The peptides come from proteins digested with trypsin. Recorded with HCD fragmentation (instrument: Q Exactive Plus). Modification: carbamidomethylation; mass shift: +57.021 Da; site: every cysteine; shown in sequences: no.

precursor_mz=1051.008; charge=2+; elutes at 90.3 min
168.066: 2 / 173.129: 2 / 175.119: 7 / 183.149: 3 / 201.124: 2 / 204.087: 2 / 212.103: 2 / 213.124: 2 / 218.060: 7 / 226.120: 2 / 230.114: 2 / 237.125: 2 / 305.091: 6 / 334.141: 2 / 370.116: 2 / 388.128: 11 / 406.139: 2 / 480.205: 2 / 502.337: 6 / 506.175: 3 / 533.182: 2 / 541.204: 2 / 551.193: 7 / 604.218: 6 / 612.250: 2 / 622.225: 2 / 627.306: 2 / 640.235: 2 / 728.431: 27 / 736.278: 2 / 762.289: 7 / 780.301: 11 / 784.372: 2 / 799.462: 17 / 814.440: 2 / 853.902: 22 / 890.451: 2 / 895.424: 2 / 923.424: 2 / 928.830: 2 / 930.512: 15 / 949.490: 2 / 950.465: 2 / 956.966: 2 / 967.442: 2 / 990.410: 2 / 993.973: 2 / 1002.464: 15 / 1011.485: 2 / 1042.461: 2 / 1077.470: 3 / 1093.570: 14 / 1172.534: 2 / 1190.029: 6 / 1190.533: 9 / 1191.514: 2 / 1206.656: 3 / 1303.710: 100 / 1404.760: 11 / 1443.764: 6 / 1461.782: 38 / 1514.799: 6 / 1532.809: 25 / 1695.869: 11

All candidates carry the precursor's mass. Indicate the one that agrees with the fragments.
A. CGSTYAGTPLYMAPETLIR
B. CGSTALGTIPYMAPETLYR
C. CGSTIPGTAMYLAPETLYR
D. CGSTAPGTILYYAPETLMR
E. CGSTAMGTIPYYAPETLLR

A, CGSTYAGTPLYMAPETLIR. Per candidate, the matched b and y ions number 16 for A, 5 for B, 5 for C, 5 for D and 8 for E.

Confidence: 0.99
Fragment matches: 1303.71 [y11], 1461.78 [y13], 728.43 [y6], 1532.81 [y14], 799.46 [y7], 930.51 [y8], 1093.57 [y9], 780.30 [b8-H2O], 1404.76 [y12], 388.13 [b4-H2O], 1695.87 [y15], 175.12 [y1], 551.19 [b5-H2O], 218.06 [b2], 305.09 [b3], 1514.80 [y14-H2O], 502.34 [y4], 1443.76 [y13-H2O], 1206.66 [y10], 406.14 [b4], 640.24 [b6], 212.10 [int AGT-H2O], 230.11 [int AGT], 622.23 [b6-H2O], 890.45 [y16-NH3²⁺]